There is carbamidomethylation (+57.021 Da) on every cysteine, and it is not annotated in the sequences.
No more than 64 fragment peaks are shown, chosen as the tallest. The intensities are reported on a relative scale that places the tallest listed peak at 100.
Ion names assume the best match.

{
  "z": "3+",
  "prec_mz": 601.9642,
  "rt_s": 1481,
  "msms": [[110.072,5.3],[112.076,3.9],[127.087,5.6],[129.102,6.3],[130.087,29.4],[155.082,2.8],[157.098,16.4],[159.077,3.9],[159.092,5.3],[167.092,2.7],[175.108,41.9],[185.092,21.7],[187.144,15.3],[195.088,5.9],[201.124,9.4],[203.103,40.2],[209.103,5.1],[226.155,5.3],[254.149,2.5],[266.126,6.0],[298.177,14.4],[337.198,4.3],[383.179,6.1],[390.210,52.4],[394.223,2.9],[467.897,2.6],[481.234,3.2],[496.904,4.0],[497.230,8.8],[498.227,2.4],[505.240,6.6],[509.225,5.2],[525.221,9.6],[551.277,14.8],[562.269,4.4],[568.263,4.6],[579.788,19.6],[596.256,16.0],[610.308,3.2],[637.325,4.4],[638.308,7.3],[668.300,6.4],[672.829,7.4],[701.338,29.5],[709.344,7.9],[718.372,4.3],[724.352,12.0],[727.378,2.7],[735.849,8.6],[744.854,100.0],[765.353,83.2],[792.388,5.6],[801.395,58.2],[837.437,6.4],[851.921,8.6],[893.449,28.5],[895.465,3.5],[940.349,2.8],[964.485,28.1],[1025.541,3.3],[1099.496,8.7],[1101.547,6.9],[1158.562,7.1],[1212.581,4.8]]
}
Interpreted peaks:
y4+: 390.21
y5+: 505.24
y6+: 668.30
y7+: 765.35
y7++: 383.18
y8+: 893.45
y9+: 964.49
y10+: 1101.55
y10++: 551.28
y11+: 1158.56
y11++: 579.79
y12++: 672.83
y13++: 701.34
y14++: 744.85
y14+++: 496.90
y15++: 801.40
y16++: 851.92
b2+: 203.10
y14-H2O++: 735.85
y15-H2O++: 792.39
b2-H2O+: 185.09
b3-H2O+: 298.18
a2+: 175.11
internal GH-CO: 167.09
internal GH: 195.09
internal IS: 201.12
internal HA: 209.10
internal KP: 226.16
internal GHA: 266.13
internal HAK: 337.20
internal GHAK: 394.22
H immonium: 110.07
W immonium: 159.09
Peptide call: TTISGWGHAKPYDAGSR - 0.99
Calculated monoisotopic mass: 1802.8700 Da
Bonds covered: 13 of 16
Measured neutral mass: 1802.871 Da
Order not shown by the fragments: A14-R17

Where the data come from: Protein cleavage by trypsin. The experiment used LTQ Orbitrap Velos as its mass spectrometer.